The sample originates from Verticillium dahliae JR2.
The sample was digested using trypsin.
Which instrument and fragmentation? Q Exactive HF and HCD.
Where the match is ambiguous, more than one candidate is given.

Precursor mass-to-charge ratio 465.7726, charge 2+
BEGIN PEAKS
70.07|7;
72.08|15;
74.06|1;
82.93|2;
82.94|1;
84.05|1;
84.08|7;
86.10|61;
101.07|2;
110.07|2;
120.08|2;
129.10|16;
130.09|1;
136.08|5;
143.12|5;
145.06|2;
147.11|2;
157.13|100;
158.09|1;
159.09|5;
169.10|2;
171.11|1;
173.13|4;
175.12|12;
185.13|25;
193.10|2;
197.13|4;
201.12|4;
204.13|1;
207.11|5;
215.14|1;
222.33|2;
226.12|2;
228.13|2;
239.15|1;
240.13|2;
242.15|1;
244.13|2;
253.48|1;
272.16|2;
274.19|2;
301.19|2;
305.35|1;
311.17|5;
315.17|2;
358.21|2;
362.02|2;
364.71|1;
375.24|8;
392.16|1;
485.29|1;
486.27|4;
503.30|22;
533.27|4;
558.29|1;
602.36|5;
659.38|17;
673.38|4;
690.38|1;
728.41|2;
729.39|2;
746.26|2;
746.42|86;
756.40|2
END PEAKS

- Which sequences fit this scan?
  AISGVQTVR [almost certain]

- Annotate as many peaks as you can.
  imm V (72.08), imm T (74.06), imm Q-NH3 (84.05), imm L/I (86.10), imm Q (101.07), internal SG (145.06), a2 (157.13), y1-NH3 (158.09), internal IS-CO (173.13), y1 (175.12), b2 (185.13), internal IS (201.12), internal SGV-H2O (226.12), internal VQ (228.13), internal SGV (244.13), b3 (272.16), y2 (274.19), b4-H2O (311.17), y3-NH3 (358.21), y7-H2O^2+ (364.71), y3 (375.24), y4-H2O (485.29), y4-NH3 (486.27), y4 (503.30), y5 (602.36), y6 (659.38), y7-H2O (728.41), y7-NH3 (729.39), y7 (746.42)